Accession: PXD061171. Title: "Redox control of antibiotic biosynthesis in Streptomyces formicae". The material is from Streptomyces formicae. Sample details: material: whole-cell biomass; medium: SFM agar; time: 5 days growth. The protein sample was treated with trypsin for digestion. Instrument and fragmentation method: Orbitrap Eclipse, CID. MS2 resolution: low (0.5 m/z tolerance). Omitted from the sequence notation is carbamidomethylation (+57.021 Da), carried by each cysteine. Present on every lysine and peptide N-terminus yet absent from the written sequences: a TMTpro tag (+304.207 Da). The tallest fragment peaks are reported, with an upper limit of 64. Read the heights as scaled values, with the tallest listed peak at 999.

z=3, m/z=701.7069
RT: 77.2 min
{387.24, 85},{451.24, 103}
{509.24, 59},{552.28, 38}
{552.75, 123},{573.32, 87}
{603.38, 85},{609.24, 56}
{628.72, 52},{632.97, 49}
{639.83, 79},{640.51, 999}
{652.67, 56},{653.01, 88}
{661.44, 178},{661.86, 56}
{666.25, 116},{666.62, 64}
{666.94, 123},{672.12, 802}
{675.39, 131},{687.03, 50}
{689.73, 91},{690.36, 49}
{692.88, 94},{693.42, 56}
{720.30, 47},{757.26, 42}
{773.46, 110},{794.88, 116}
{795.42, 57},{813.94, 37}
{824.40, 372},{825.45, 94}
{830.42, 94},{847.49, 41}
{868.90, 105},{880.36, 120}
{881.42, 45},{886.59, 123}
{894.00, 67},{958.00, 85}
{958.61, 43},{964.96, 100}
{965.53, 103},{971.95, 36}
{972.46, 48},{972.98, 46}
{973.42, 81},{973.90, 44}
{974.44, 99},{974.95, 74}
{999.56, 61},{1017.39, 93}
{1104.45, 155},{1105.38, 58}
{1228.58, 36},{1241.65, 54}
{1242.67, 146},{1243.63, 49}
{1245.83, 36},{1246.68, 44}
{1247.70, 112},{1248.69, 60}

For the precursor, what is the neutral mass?
2102.099 Da, where the mass equals 3 times (m/z − 1.00728).

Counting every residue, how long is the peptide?
Number of residues: 16.

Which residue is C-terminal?
Arginine, symbol R.

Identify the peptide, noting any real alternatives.
AVQLGLISHCELMGDR
Probability correct: 99%

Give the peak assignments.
[(720.30, "y6"), (880.36, "y7"), (1017.39, "y8"), (509.24, "y8²⁺"), (1104.45, "y9"), (552.75, "y9²⁺"), (609.24, "y10²⁺"), (666.25, "y11²⁺"), (603.38, "b3"), (773.46, "b5"), (387.24, "b5²⁺"), (886.59, "b6"), (999.56, "b7"), (692.88, "b10²⁺"), (964.96, "b15²⁺"), (573.32, "y5-H2O"), (881.42, "y7+i"), (1105.38, "y9+i")]

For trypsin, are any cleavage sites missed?
Missed sites: 0.

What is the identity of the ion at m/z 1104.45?
That peak, m/z 1104.45, is y9: the last 9 residues (SHCELMGDR), charge 1+.

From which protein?
Phage tail sheath protein FI (KY5_5461c, A0A291QFI6), residues 276 to 291.